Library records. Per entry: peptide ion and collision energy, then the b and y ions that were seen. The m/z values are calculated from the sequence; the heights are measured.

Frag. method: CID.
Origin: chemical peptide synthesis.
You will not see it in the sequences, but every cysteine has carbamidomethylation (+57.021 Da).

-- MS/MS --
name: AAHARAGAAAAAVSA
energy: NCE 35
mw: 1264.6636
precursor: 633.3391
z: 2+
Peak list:
276.155 / 2.0 y3
280.140 / 2.0 b3
418.230 / 2.0 y5
424.728 / 6.0 b10^2
460.246 / 17.0 b11^2
489.267 / 1.0 y6
495.765 / 94.0 b12^2
507.279 / 3.0 b5
545.299 / 100.0 b13^2
560.304 / 2.0 y7
562.302 / 10.0 y13^2
578.316 / 2.0 b6
588.815 / 57.0 b14^2
597.821 / 3.0 y14^2
706.374 / 2.0 b8
777.411 / 3.0 b9
848.449 / 6.0 b10
915.501 / 1.0 y11
919.486 / 6.0 b11
986.538 / 2.0 y12
990.523 / 9.0 b12

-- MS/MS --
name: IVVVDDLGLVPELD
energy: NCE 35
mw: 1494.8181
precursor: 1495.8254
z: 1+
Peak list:
754.435 / 1.0 b7
811.456 / 13.0 b8
924.540 / 42.0 b9
1023.608 / 100.0 b10
1249.704 / 2.0 b12
1362.788 / 9.0 b13

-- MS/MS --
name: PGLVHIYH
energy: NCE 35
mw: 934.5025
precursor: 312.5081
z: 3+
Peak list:
155.081 / 3.0 b2
156.077 / 19.0 y1
216.616 / 2.0 y3^2
252.650 / 29.0 b5^2
268.166 / 11.0 b3
285.145 / 21.0 y4^2
319.140 / 9.0 y2
334.679 / 18.0 y5^2
367.234 / 17.0 b4
391.221 / 14.0 y6^2
419.732 / 100.0 y7^2
432.224 / 27.0 y3
504.293 / 10.0 b5
569.283 / 10.0 y4
668.352 / 1.0 y5

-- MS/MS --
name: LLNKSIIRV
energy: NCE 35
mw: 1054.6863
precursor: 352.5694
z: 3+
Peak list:
227.175 / 13.0 b2
235.160 / 7.0 b4^2
250.681 / 1.0 y4^2
274.187 / 28.0 y2
278.676 / 2.0 b5^2
294.197 / 3.0 y5^2
335.218 / 12.0 b6^2
341.218 / 2.0 b3
387.271 / 19.0 y3
415.266 / 100.0 y7^2
469.313 / 4.0 b4
469.811 / 2.0 b8^2
471.808 / 49.0 y8^2
500.355 / 4.0 y4
556.345 / 2.0 b5
587.388 / 3.0 y5

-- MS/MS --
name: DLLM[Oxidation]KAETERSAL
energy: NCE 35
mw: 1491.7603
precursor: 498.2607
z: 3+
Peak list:
229.118 / 12.0 b2
338.685 / 4.0 y6^2
342.202 / 3.0 b3
344.689 / 2.0 b6^2
403.206 / 1.0 y7^2
409.210 / 6.0 b7^2
446.272 / 2.0 y4
459.734 / 6.0 b8^2
489.238 / 8.0 b4
575.315 / 4.0 y5
576.290 / 14.0 y10^2
602.306 / 3.0 b10^2
617.333 / 2.0 b5
632.832 / 100.0 y11^2
645.822 / 2.0 b11^2
676.362 / 8.0 y6
681.340 / 26.0 b12^2
688.370 / 1.0 b6
689.374 / 2.0 y12^2
805.405 / 1.0 y7
817.412 / 2.0 b7

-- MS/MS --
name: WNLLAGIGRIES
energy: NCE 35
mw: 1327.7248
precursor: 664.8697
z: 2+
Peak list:
235.092 / 2.0 y2
301.130 / 16.0 b2
348.177 / 2.0 y3
414.214 / 20.0 b3
491.285 / 9.0 b9^2
504.278 / 15.0 y4
514.809 / 3.0 y10^2
527.298 / 14.0 b4
547.827 / 10.0 b10^2
561.299 / 54.0 y5
571.830 / 3.0 y11^2
598.335 / 39.0 b5
612.348 / 100.0 b11^2
655.356 / 21.0 b6
674.383 / 10.0 y6
731.405 / 62.0 y7
768.440 / 19.0 b7
802.442 / 49.0 y8
825.462 / 4.0 b8
915.526 / 26.0 y9
981.563 / 16.0 b9
1028.610 / 18.0 y10
1094.647 / 22.0 b10
1142.653 / 2.0 y11

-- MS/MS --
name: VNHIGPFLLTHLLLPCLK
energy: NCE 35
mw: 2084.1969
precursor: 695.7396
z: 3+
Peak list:
260.197 / 1.0 y2
261.145 / 1.0 b5^2
351.178 / 14.0 b3
372.228 / 2.0 y6^2
383.206 / 1.0 b7^2
420.228 / 2.0 y3
428.770 / 2.0 y7^2
439.748 / 1.0 b8^2
464.262 / 10.0 b4
496.290 / 1.0 b9^2
497.299 / 9.0 y8^2
517.280 / 25.0 y4
521.283 / 5.0 b5
546.814 / 3.0 b10^2
547.823 / 7.0 y9^2
604.365 / 8.0 y10^2
615.343 / 8.0 b11^2
618.336 / 4.0 b6
630.364 / 17.0 y5
660.907 / 6.0 y11^2
671.885 / 7.0 b12^2
728.427 / 13.0 b13^2
734.441 / 2.0 y12^2
743.448 / 25.0 y6
765.404 / 2.0 b7
782.968 / 14.0 y13^2
784.969 / 15.0 b14^2
811.479 / 100.0 y14^2
856.532 / 15.0 y7
868.021 / 45.0 y15^2
878.488 / 3.0 b8
913.511 / 7.0 b16^2
936.550 / 27.0 y16^2
970.053 / 5.0 b17^2
991.572 / 4.0 b9
993.591 / 8.0 y8
1092.620 / 3.0 b10
1094.639 / 4.0 y9